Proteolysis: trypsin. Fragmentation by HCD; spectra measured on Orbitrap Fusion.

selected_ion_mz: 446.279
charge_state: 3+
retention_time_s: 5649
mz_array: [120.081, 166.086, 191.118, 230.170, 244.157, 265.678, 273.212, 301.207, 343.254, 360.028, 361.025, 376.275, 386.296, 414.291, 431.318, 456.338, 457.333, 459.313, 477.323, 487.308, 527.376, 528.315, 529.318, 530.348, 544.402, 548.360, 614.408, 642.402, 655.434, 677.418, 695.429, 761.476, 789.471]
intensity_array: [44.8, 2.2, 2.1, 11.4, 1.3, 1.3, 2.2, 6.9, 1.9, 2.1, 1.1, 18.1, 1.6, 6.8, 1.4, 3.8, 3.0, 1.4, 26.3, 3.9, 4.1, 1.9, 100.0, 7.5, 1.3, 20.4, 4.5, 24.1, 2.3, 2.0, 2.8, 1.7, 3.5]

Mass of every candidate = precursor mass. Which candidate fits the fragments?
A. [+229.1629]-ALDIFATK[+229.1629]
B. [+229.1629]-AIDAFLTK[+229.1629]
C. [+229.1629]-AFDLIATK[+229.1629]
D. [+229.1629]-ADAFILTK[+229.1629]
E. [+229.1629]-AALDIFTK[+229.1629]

The answer is A. Ion matches (b and y): 9 for A, 5 for B, 5 for C, 3 for D and 3 for E.

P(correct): 0.99
Matched peaks:
m/z 529.32: b3+
m/z 120.08: Imm-F
m/z 477.32: y2+
m/z 642.40: b4+
m/z 548.36: y3+
m/z 376.28: y1+
m/z 230.17: whole tag
m/z 530.35: y3-H2O+
m/z 301.21: b1+
m/z 414.29: b2+
m/z 614.41: a4+
m/z 789.47: b5+
m/z 695.43: y4+
m/z 273.21: a1+
m/z 677.42: y4-H2O+
m/z 761.48: a5+
m/z 386.30: a2+
m/z 459.31: y2-H2O+
m/z 265.68: y3-H2O++